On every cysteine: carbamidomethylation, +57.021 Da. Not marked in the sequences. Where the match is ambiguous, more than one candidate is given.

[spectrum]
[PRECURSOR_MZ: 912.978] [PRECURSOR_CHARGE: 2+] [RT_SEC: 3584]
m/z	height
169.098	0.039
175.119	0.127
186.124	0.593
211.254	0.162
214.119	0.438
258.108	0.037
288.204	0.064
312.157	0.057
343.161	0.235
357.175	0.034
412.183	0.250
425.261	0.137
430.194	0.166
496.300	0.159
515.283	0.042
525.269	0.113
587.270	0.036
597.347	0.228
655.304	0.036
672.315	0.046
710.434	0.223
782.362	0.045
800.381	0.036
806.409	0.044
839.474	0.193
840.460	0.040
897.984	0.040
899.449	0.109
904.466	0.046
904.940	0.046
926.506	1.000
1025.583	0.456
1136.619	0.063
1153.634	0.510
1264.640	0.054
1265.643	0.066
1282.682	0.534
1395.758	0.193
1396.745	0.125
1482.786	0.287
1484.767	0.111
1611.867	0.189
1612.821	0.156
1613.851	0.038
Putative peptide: NVESLEQVSELTAHLR
Confidence in the match: confident
Close rivals: n/a
Modified residues: none
Molecular formula: C77H129N23O28
Calculated monoisotopic mass: 1823.9377 Da
Backbone bonds with an ion: 14 of 15
From protein: beta-N-acetylhexosaminidase (BruAb1_0891, Q57DM8)
Neutral mass: 1823.941 Da
Order taken from the database: N1-V2
Assignments:
* 926.506 = y8
* 186.124 = a2
* 1282.682 = y11
* 1153.634 = y10
* 1025.583 = y9
* 214.119 = b2
* 1482.786 = y13
* 412.183 = b4-H2O
* 343.161 = b3
* 597.347 = y5
* 710.434 = y6
* 1395.758 = y12
* 839.474 = y7
* 430.194 = b4
* 496.300 = y4
* 425.261 = y3
* 175.119 = y1
* 525.269 = b5-H2O
* 899.449 = b8
* 1265.643 = y11-NH3
* 288.204 = y2
* 1136.619 = y10-NH3
* 672.315 = b6
* 904.466 = parent-NH3²⁺
* 782.362 = b7-H2O
* 258.108 = internal-EQ
* 800.381 = b7
* 357.175 = internal-EQV

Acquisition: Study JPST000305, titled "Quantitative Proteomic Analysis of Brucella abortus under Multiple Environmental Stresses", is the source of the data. Organism(s): Brucella abortus. Sample details: strain: 104-M; material: cells. Digestion enzyme: trypsin. Acquisition instrument: Q Exactive.